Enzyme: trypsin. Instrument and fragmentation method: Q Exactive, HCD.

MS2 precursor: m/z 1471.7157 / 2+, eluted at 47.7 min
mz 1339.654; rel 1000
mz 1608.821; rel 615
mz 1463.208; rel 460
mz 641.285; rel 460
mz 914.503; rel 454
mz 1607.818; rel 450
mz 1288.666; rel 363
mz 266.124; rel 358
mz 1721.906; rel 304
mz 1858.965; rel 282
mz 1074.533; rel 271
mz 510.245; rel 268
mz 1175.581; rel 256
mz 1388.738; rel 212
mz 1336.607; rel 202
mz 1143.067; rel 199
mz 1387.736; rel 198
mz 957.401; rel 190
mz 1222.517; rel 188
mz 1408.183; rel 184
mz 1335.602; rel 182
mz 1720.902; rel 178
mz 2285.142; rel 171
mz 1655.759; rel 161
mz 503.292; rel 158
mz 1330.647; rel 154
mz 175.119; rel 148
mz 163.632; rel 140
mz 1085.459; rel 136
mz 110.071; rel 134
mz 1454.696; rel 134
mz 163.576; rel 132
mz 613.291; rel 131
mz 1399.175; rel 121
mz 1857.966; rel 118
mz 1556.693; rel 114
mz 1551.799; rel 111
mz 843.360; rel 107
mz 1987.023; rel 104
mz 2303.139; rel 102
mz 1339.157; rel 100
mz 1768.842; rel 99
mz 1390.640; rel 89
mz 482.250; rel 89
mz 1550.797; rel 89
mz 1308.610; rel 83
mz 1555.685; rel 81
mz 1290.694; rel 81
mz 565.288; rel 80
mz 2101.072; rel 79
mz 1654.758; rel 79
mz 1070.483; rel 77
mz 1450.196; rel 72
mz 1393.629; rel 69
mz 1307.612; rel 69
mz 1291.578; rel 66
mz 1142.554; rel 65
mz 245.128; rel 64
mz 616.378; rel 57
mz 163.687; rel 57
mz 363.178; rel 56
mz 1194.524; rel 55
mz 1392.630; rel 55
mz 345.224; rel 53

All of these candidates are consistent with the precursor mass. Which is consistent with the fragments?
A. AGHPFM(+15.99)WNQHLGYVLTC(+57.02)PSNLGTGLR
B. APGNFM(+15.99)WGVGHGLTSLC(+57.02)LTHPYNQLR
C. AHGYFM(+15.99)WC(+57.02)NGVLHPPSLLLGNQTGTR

Option A, AGHPFM(+15.99)WNQHLGYVLTC(+57.02)PSNLGTGLR. Matched ions (b and y): 25 for A, 1 for B and 3 for C.

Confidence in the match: 95%
Not ruled out: AGHPFMW(+15.99)NQHLGYVLTC(+57.02)PSNLGTGLR, probability 5%
Fragment annotation (first sequence): 1608.821: y15 M+1; 1463.208: precursor-NH3 2+; 914.503: y9; 1607.818: y15; 1288.666: y12; 266.124: b3; 1721.906: y16 M+1; 1074.533: y10; 510.245: b5; 1175.581: y11; 1388.738: y13 M+1; 1336.607: b11 M+1; 1387.736: y13; 957.401: b8; 1222.517: b10; 1335.602: b11; 1720.902: y16; 503.292: y5; 1330.647: y23-NH3 2+; 175.119: y1; 1085.459: b9; 110.071: immonium H; 1399.175: y24-NH3 2+; 1857.966: y17; 1556.693: b13 M+1; 1551.799: y14 M+1; 843.360: b7; 1339.157: y23 2+; 482.250: a5; 1550.797: y14; 1308.610: a11 M+1; 1555.685: b13; 1654.758: b14; 1393.629: b12 M+1; 1307.612: a11; 245.128: internal PF; 616.378: y6; 363.178: b4; 1194.524: a10; 1392.630: b12; 345.224: y3